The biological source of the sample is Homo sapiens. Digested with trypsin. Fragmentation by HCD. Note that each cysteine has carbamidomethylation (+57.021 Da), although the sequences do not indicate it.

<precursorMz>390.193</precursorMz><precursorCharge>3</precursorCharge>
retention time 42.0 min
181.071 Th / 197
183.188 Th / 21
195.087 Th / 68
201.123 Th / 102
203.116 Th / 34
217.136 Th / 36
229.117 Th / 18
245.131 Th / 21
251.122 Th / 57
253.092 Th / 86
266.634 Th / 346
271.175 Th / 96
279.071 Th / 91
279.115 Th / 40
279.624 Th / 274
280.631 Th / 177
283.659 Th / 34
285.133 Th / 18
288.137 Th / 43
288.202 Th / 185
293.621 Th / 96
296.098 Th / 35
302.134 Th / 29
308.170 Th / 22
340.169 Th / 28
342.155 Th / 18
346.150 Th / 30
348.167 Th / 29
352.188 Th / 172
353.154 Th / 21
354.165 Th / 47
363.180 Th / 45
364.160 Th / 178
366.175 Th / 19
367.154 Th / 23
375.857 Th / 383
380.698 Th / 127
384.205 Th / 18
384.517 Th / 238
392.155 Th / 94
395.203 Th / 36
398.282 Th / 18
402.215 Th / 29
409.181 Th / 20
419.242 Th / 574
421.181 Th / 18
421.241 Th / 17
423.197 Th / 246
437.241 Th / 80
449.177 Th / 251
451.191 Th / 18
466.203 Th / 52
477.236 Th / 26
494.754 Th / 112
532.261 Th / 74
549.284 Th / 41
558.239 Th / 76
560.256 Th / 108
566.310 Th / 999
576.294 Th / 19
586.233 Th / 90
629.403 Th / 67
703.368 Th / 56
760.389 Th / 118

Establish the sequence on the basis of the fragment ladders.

From precursor m/z 390.193 and charge 3+, the neutral mass comes to 1167.557 Da.

y series (read from the C-terminus; start 19.018, water plus a proton):
y2 288.202: +269.184 = possibly L/I + R (order not shown)
y3 419.242: +131.040 = M
y4 566.310: +147.068 = F
y5 703.368: +137.058 = H
y6 760.389: +57.021 = G
What remains between the final y ion and the whole peptide (MH+)? 408.18 = residues not identified by this step

b ions, from the N-terminus, starting at a proton (1.007):
b1 181.071: +180.064 = H with the terminal +43.01
b2 296.098: +115.027 = D
b3 409.181: +113.083 = L/I
b4 466.203: +57.022 = G

Putting the steps together: [Carbamyl]-HDLGHFM[269.184 Da]. This is not a full sequence. L is written for L/I.

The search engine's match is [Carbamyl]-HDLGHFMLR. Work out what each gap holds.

269.184 Da is LR, whose residues add up to 269.185.
Its calculated mass is 1167.561 Da, and the precursor gives 1167.557.

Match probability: 99%
Peak assignments:
* 181.071 = b1
* 195.087 = GH internal
* 201.123 = DL-CO internal
* 217.136 = ML-CO internal
* 229.117 = DL internal
* 245.131 = ML internal
* 251.122 = FM-CO internal
* 271.175 = y2-NH3
* 279.115 = FM internal
* 283.659 = y4²⁺
* 285.133 = HF internal
* 288.202 = y2
* 296.098 = b2
* 302.134 = b5²⁺
* 308.170 = LGH internal
* 342.155 = GHF internal
* 352.188 = y5²⁺
* 380.698 = y6²⁺
* 384.517 = precursor-NH3³⁺
* 402.215 = y3-NH3
* 409.181 = b3
* 419.242 = y3
* 423.197 = DLGH internal
* 437.241 = y7²⁺
* 466.203 = b4
* 494.754 = y8²⁺
* 549.284 = y4-NH3
* 566.310 = y4
* 703.368 = y5
* 760.389 = y6